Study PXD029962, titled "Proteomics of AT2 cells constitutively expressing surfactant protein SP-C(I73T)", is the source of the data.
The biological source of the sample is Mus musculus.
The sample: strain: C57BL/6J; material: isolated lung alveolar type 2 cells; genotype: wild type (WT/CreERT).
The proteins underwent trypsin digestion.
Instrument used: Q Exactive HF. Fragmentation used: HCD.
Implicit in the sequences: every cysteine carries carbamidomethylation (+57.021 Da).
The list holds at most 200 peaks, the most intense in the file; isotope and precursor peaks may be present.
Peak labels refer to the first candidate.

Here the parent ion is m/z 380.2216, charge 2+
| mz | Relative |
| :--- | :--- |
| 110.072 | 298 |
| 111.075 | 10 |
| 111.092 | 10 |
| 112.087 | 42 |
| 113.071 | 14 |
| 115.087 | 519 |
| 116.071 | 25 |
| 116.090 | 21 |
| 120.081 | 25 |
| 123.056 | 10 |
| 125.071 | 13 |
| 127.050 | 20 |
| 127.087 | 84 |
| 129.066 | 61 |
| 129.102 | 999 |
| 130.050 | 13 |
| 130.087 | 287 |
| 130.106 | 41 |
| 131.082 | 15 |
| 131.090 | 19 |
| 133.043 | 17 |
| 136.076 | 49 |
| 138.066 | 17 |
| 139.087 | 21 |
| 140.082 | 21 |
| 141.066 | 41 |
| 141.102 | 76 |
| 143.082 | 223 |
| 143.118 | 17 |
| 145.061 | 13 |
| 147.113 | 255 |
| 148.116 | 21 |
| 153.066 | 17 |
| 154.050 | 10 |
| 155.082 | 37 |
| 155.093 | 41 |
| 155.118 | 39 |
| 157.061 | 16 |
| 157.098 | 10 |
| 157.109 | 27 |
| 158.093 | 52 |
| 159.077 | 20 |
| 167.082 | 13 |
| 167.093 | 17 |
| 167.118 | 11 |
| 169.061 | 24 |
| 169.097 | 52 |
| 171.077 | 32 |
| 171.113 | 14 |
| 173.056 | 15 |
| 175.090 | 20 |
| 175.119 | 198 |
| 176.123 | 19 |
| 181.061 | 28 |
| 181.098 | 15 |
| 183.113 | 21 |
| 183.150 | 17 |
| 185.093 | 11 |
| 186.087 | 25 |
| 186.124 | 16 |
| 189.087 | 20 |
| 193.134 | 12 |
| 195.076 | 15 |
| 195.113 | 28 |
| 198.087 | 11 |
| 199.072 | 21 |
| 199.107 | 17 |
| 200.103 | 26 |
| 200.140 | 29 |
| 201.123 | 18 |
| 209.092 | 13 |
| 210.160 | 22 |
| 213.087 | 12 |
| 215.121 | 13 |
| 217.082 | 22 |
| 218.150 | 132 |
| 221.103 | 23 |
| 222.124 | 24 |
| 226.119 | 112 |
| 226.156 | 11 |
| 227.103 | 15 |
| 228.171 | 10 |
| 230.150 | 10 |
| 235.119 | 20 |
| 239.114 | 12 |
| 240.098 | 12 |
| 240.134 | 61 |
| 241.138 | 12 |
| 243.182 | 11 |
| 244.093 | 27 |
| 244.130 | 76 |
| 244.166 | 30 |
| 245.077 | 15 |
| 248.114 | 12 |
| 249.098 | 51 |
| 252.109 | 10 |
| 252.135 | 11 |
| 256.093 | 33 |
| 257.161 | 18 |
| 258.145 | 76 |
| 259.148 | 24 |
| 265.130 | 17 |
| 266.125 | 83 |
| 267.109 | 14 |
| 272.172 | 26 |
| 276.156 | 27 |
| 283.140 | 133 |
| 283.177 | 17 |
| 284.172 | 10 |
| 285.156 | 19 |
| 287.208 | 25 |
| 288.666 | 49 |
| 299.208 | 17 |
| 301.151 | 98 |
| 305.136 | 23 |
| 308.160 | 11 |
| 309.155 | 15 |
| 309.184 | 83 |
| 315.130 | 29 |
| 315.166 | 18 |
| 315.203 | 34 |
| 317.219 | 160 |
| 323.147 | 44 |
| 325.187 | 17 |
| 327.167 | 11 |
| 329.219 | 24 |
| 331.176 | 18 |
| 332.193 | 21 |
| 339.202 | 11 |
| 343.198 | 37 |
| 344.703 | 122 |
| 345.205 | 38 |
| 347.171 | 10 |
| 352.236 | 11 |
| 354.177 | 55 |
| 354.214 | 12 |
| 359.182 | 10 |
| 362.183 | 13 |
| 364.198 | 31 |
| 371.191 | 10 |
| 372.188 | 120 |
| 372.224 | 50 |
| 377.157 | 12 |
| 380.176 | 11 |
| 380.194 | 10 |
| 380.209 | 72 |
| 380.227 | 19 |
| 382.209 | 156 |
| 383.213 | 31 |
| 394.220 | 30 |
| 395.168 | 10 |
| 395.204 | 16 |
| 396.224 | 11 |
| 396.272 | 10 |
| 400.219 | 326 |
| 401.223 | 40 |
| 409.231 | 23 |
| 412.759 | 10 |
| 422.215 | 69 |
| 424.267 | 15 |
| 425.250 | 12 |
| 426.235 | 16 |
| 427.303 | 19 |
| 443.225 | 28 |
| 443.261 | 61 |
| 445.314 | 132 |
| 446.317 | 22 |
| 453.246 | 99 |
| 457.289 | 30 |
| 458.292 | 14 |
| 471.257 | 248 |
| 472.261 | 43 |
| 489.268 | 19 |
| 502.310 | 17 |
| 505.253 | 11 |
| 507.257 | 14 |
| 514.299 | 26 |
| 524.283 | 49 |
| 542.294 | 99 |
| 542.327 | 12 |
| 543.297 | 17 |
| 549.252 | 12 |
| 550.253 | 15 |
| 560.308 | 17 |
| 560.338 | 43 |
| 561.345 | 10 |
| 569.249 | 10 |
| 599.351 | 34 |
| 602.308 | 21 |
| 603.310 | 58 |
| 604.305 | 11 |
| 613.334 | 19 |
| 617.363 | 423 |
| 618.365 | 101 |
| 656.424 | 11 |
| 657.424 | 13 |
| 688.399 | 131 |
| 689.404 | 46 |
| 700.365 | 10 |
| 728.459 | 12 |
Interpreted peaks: 147.113 (y1 +K), 218.150 (y2 +A), 317.219 (y3 +V), 445.314 (y4 +K), 560.338 (y5 +D), 617.363 (y6 +G), 309.184 (y6++), 688.399 (y7 +A), 344.703 (y7++), 143.082 (b2 +AA), 200.103 (b3 +G), 315.130 (b4 +D), 443.225 (b5 +K), 542.294 (b6 +V), 613.334 (b7 +A), 129.102 (y1-H2O), 130.087 (y1-NH3), 200.140 (y2-H2O), 201.123 (y2-NH3), 299.208 (y3-H2O), 427.303 (y4-H2O), 542.327 (y5-H2O), 599.351 (y6-H2O), 125.071 (b2-H2O), 524.283 (b6-H2O), 115.087 (a2), 514.299 (a6), 244.093 (int AGD), 301.151 (int GDK), 343.198 (int DKV), 372.188 (int AGDK), 400.219 (int GDKV), 116.090 (a2 M+1), 130.106 (y1-H2O M+1), 131.090 (y1-NH3 M+1), 148.116 (y1 M+1), 345.205 (y7++ M+1), 401.223 (int GDKV M+1), 446.317 (y4 M+1), 543.297 (b6 M+1), 561.345 (y5 M+1), 618.365 (y6 M+1), 689.404 (y7 M+1)
Call: AAGDKVAK
Reliability: secure
Mods: none
Theoretical neutral mass: 758.4287 Da
Precursor error: -0.0 ppm
Backbone bonds with an ion: 7 of 7
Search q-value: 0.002
Peptide ends: one end was not made by the enzyme
Order taken from the database: none